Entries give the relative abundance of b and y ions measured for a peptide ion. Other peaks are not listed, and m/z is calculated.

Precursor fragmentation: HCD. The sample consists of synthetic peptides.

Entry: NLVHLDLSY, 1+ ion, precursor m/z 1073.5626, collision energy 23
<peaks>
  [228.1343, 2] "b2+"
  [327.2027, 2] "b3+"
  [464.2616, 37] "b4+"
  [577.3456, 52] "b5+"
  [692.3726, 43] "b6+"
  [747.3672, 67] "y6+"
  [805.4567, 100] "b7+"
  [846.4356, 19] "y7+"
  [892.4887, 68] "b8+"
  [959.5197, 4] "y8+"
</peaks>

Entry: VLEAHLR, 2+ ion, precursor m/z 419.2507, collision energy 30
<peaks>
  [175.1190, 8] "y1+"
  [213.1598, 21] "b2+"
  [248.6532, 6] "y4++"
  [288.2030, 5] "y2+"
  [313.1745, 7] "y5++"
  [342.2024, 2] "b3+"
  [369.7165, 27] "y6++"
  [425.2619, 11] "y3+"
  [496.2990, 33] "y4+"
  [625.3416, 100] "y5+"
  [738.4257, 33] "y6+"
</peaks>

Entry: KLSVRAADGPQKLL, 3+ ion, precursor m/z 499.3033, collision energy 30
<peaks>
  [132.1019, 8] "y1+"
  [242.1863, 8] "b2+"
  [245.1860, 33] "y2+"
  [373.2809, 10] "y3+"
  [421.2425, 18] "y8++"
  [449.7589, 18] "b9++"
  [498.2853, 18] "b10++"
  [562.3146, 100] "b11++"
  [584.3458, 2] "y11++"
  [626.3621, 59] "b12++"
  [627.8619, 63] "y12++"
  [655.4250, 14] "b6+"
  [682.9041, 8] "b13++"
  [684.4039, 49] "y13++"
  [841.4778, 8] "y8+"
  [898.5105, 6] "b9+"
  [1123.6218, 8] "b11+"
</peaks>

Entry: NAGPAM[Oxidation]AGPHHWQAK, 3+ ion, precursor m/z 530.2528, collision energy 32
<peaks>
  [147.1128, 10] "y1+"
  [186.0873, 54] "b2+"
  [218.1499, 12] "y2+"
  [243.1088, 8] "b3+"
  [335.1770, 3] "y5++"
  [340.1616, 2] "b4+"
  [346.2085, 6] "y3+"
  [452.2328, 2] "y7++"
  [480.7436, 6] "y8++"
  [516.2621, 13] "y9++"
  [532.2878, 19] "y4+"
  [589.7798, 22] "y10++"
  [625.2984, 21] "y11++"
  [629.2712, 7] "b7+"
  [669.3467, 16] "y5+"
  [673.8248, 61] "y12++"
  [702.3355, 100] "y13++"
  [737.8541, 10] "y14++"
  [806.4056, 2] "y6+"
  [903.4584, 10] "y7+"
  [960.4799, 20] "y8+"
  [1031.5170, 12] "y9+"
  [1178.5524, 2] "y10+"
  [1249.5895, 2] "y11+"
</peaks>

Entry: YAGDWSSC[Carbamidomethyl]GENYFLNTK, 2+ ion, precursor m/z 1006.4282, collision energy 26
<peaks>
  [147.1128, 16] "y1+"
  [235.1077, 41] "b2+"
  [248.1605, 44] "y2+"
  [292.1292, 15] "b3+"
  [362.2034, 100] "y3+"
  [407.1561, 83] "b4+"
  [475.2875, 85] "y4+"
  [593.2354, 57] "b5+"
  [622.3559, 78] "y5+"
  [666.7981, 1] "y11++"
  [680.2675, 32] "b6+"
  [710.3141, 4] "y12++"
  [767.2995, 14] "b7+"
  [785.4192, 31] "y6+"
  [803.3538, 28] "y13++"
  [860.8672, 3] "y14++"
  [889.3779, 28] "y15++"
  [899.4622, 40] "y7+"
  [924.8965, 12] "y16++"
  [927.3301, 15] "b8+"
  [984.3516, 4] "b9+"
  [1028.5048, 14] "y8+"
  [1085.5262, 68] "y9+"
  [1113.3942, 13] "b10+"
  [1227.4371, 9] "b11+"
  [1245.5569, 51] "y10+"
  [1332.5889, 76] "y11+"
  [1390.5005, 13] "b12+"
  [1419.6208, 86] "y12+"
  [1537.5688, 7] "b13+"
  [1605.7002, 15] "y13+"
  [1650.6530, 4] "b14+"
  [1777.7487, 3] "y15+"
</peaks>

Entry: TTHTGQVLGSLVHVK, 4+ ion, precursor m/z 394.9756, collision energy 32
<peaks>
  [147.1128, 42] "y1+"
  [221.1082, 7] "b4++"
  [246.1812, 25] "y2+"
  [284.8482, 7] "y8+++"
  [298.2000, 19] "y5++"
  [340.1616, 24] "b3+"
  [341.7159, 19] "y6++"
  [363.1825, 7] "b7++"
  [370.2267, 36] "y7++"
  [383.2401, 75] "y3+"
  [426.7687, 8] "y8++"
  [441.2092, 12] "b4+"
  [482.3085, 90] "y4+"
  [498.2307, 16] "b5+"
  [595.3926, 44] "y5+"
  [626.2892, 77] "b6+"
  [682.4246, 26] "y6+"
  [725.3577, 34] "b7+"
  [739.4461, 100] "y7+"
  [852.5302, 9] "y8+"
</peaks>

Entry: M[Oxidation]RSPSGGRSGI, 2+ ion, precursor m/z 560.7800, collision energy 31
<peaks>
  [132.1019, 8] "y1+"
  [189.1234, 17] "y2+"
  [276.1554, 8] "y3+"
  [304.1438, 17] "b2+"
  [365.6957, 17] "y8++"
  [409.2118, 8] "y9++"
  [423.2060, 25] "b8++"
  [487.2623, 17] "y10++"
  [495.2327, 8] "b10++"
  [546.2994, 17] "y6+"
  [633.3315, 17] "y7+"
  [730.3842, 100] "y8+"
  [817.4163, 100] "y9+"
</peaks>

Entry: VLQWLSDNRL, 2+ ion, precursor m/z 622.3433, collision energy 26
<peaks>
  [213.1598, 22] "b2+"
  [288.2030, 2] "y2+"
  [341.2183, 43] "b3+"
  [359.1981, 4] "y6++"
  [402.2459, 16] "y3+"
  [516.2671, 23] "y8++"
  [517.2729, 12] "y4+"
  [527.2977, 14] "b4+"
  [556.7960, 3] "b9++"
  [572.8091, 6] "y9++"
  [604.3049, 77] "y5+"
  [640.3817, 10] "b5+"
  [717.3890, 61] "y6+"
  [727.4138, 1] "b6+"
  [903.4683, 100] "y7+"
  [1031.5269, 39] "y8+"
  [1144.6110, 3] "y9+"
</peaks>

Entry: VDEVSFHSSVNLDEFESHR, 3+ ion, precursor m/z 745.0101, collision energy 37
<peaks>
  [175.1190, 89] "y1+"
  [215.1026, 100] "b2+"
  [312.1779, 17] "y2+"
  [338.1641, 6] "y5++"
  [344.1452, 70] "b3+"
  [399.2099, 57] "y3+"
  [443.2137, 6] "b4+"
  [460.1989, 6] "y7++"
  [528.2525, 54] "y4+"
  [601.2778, 5] "b11++"
  [675.3209, 74] "y5+"
  [677.3141, 9] "b6+"
  [778.8580, 13] "y13++"
  [779.8546, 8] "b14++"
  [804.3635, 87] "y6+"
  [814.3730, 19] "b7+"
  [901.4050, 15] "b8+"
  [919.3904, 88] "y7+"
  [988.4371, 19] "b9+"
  [1032.4745, 29] "y8+"
  [1067.4773, 5] "y18++"
  [1087.5055, 11] "b10+"
  [1146.5175, 32] "y9+"
  [1201.5483, 17] "b11+"
  [1245.5858, 10] "y10+"
  [1314.6324, 5] "b12+"
  [1332.6179, 23] "y11+"
  [1419.6499, 39] "y12+"
  [1556.7089, 4] "y13+"
</peaks>

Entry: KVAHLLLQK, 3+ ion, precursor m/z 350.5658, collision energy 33
<peaks>
  [147.1128, 62] "y1+"
  [218.6370, 15] "b4++"
  [275.1714, 53] "y2+"
  [299.2078, 9] "b3+"
  [331.7210, 11] "b6++"
  [376.2449, 53] "y6++"
  [388.2554, 68] "y3+"
  [411.7634, 23] "y7++"
  [436.2667, 100] "b4+"
  [461.2976, 8] "y8++"
  [501.3395, 57] "y4+"
  [549.3508, 42] "b5+"
  [614.4236, 32] "y5+"
  [662.4348, 19] "b6+"
  [751.4825, 9] "y6+"
  [775.5189, 4] "b7+"
  [822.5196, 2] "y7+"
</peaks>

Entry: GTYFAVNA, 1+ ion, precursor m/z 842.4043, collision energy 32
<peaks>
  [159.0764, 12] "b2+"
  [204.0979, 97] "y2+"
  [303.1663, 26] "y3+"
  [322.1397, 100] "b3+"
  [374.2034, 15] "y4+"
  [469.2082, 62] "b4+"
  [540.2453, 97] "b5+"
  [639.3137, 15] "b6+"
</peaks>